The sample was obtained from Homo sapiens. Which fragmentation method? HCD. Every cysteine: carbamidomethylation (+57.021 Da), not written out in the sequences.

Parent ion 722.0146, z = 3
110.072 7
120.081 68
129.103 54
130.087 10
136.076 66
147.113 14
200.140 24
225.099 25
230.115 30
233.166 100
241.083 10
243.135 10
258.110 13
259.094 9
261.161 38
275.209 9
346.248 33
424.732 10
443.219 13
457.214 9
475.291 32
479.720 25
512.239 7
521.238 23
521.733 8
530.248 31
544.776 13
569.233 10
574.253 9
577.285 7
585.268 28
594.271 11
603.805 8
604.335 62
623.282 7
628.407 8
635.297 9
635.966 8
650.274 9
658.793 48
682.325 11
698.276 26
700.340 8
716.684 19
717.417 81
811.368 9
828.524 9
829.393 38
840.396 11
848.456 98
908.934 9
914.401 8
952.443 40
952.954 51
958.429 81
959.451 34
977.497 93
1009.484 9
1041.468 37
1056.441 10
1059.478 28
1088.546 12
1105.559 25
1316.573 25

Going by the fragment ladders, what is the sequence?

For precursor m/z 722.0146 and charge 3+: neutral mass 2163.022 Da.

y series, reading in from the C-terminus, initial value water plus a proton (19.018):
y1 147.113: +128.095 = K
y2 275.209: +128.096 = K
y3 346.248: +71.039 = A
y4 475.291: +129.043 = E
y5 604.335: +129.044 = E
y6 717.417: +113.082 = L/I
y7 848.456: +131.039 = M
y8 977.497: +129.041 = E
y9 1105.559: +128.062 = Q
From the last y ion to the whole peptide (MH+): 1058.47 = residues left unassigned

b ladder from the N-terminus, baseline proton = 1.007:
b2 261.161: +260.154 = a gap that could be F + L/I
b ion 700.340: +439.179 = residues left unassigned
b ion 829.393: +129.053 = E
b ion 958.429: +129.036 = E
b ion 1059.478: +101.049 = T
b ion 1316.573: +257.095 = a gap that could be C(+57.02) + P, or E + Q

That gives <260.154><439.179>EETQEMLEEAKK; these steps do not settle the rest. I and L are not distinguished.

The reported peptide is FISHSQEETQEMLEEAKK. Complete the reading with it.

FI accounts for the 260.154 gap (calc. 260.152).
SHSQ accounts for the 439.179 gap (calc. 439.182).
Peptide mass: 2163.015 Da (calculated).

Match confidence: very strong, 99%
Explained peaks: immonium H at 110.07 | immonium F at 120.08 | y1-H2O at 129.10 | y1-NH3 at 130.09 | y1 at 147.11 | int. AK at 200.14 | int. SH at 225.10 | int. TQ at 230.12 | a2 at 233.17 | int. EE-H2O at 241.08 | int. LE at 243.14 | int. QE at 258.11 | int. EE at 259.09 | b2 at 261.16 | y2 at 275.21 | y3 at 346.25 | y7^2 at 424.73 | int. LEEA at 443.22 | y4 at 475.29 | b8^2 at 479.72 | b9-H2O^2 at 521.24 | b9-NH3^2 at 521.73 | b9^2 at 530.25 | b10-H2O^2 at 585.27 | b10^2 at 594.27 | y10^2 at 603.81 | y5 at 604.34 | y16^3 at 635.30 | b11-NH3^2 at 650.27 | b11^2 at 658.79 | b6 at 700.34 | y6 at 717.42 | b7-H2O at 811.37 | b7 at 829.39 | y14^2 at 840.40 | y7 at 848.46 | y15^2 at 908.93 | y16^2 at 952.44 | b8 at 958.43 | y8 at 977.50 | b9-H2O at 1041.47 | b9 at 1059.48 | y9 at 1105.56 | b11 at 1316.57